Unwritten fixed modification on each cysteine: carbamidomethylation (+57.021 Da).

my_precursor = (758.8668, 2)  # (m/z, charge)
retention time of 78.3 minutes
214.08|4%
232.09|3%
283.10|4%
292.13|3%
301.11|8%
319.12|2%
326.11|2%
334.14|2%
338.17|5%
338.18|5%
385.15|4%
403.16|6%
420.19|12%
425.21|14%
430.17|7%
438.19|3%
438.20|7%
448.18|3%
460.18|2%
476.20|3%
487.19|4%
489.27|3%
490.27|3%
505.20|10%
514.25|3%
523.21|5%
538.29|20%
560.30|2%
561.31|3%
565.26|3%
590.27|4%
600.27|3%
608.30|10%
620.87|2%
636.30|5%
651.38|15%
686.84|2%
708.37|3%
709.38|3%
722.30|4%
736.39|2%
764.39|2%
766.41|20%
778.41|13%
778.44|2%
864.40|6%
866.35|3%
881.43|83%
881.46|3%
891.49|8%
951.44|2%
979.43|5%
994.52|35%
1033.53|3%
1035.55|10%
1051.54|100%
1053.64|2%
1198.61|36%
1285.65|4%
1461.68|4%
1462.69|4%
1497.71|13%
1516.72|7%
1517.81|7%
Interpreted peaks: b_3-H2O = 214.08; internal-SFG = 292.13; b_4-H2O = 301.11; b_4 = 319.12; y_2 = 338.18; y_3 = 425.21; b_5-H2O = 448.18; b_6-H2O = 505.20; b_6 = 523.21; y_4 = 538.29; a_7 = 608.30; b_7 = 636.30; y_5 = 651.38; y_12++ = 686.84; y_6 = 766.41; y_7-NH3 = 864.40; b_9 = 866.35; y_7 = 881.43; a_10 = 951.44; b_10 = 979.43; y_8 = 994.52; y_9-H2O = 1033.53; y_9 = 1051.54; y_10 = 1198.61; y_11 = 1285.65; prec = 1516.72
Proposed sequence: SGSSFGIDDILSYR
Probability correct: 0.99
Formula: C66H101N17O24
Theoretical neutral mass: 1515.7205 Da
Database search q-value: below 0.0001

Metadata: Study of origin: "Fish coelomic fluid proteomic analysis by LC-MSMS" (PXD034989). Proteolytic enzyme: trypsin. Acquisition was done on timsTOF Pro.